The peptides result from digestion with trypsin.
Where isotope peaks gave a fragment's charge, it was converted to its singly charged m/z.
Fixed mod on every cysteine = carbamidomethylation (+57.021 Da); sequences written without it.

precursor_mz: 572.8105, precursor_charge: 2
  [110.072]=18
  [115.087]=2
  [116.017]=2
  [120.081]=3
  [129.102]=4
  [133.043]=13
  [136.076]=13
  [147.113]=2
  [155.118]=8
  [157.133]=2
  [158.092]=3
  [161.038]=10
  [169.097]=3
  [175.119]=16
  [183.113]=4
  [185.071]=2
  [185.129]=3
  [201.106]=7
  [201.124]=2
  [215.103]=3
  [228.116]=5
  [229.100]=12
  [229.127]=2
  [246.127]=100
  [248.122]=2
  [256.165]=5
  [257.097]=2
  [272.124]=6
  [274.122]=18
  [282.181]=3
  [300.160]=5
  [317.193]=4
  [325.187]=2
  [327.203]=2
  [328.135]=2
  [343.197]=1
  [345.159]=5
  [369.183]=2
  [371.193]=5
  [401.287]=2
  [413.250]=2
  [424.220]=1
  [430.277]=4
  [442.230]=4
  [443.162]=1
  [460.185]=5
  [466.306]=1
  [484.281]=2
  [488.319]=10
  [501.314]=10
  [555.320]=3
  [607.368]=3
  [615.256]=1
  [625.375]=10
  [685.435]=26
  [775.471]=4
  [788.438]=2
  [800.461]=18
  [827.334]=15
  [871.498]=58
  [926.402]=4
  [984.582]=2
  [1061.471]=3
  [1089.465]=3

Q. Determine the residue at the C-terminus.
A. R, arginine.

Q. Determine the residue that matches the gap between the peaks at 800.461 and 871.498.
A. It works out to 71.037, which fits alanine (A) (residue mass 71.037).

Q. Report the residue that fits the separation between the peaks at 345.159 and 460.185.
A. Observed 115.026, residue mass 115.027, matched to aspartate (D).

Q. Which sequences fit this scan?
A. {"CIADLAALAAR": "99%"}

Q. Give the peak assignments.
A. 246.127 a2, 871.498 y9, 685.435 y7, 800.461 y8, 274.122 b2, 175.119 y1, 133.043 a1, 501.314 y5, 345.159 b3, 460.185 b4, 256.165 internal LAA, 371.193 internal ADLA, 317.193 y3, 430.277 y4, 158.092 y1-NH3, 185.129 internal IA, 555.320 y6-NH3, 984.582 y10, 327.203 internal AALA, 229.127 y2-NH3, 157.133 internal IA-CO, 413.250 y4-NH3

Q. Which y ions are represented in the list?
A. y1, y3, y4, y5, y7, y8, y9 and y10.

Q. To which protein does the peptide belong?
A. ATP synthase subunit b (LOC118277946, A0A9R0DGW0, Spodoptera frugiperda), residues 233 to 243; number of other genes with the same peptide: 1.

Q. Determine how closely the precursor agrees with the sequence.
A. The calculated m/z is 572.8108, so the error is -0.5 ppm.

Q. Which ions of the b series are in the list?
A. b2, b3 and b4.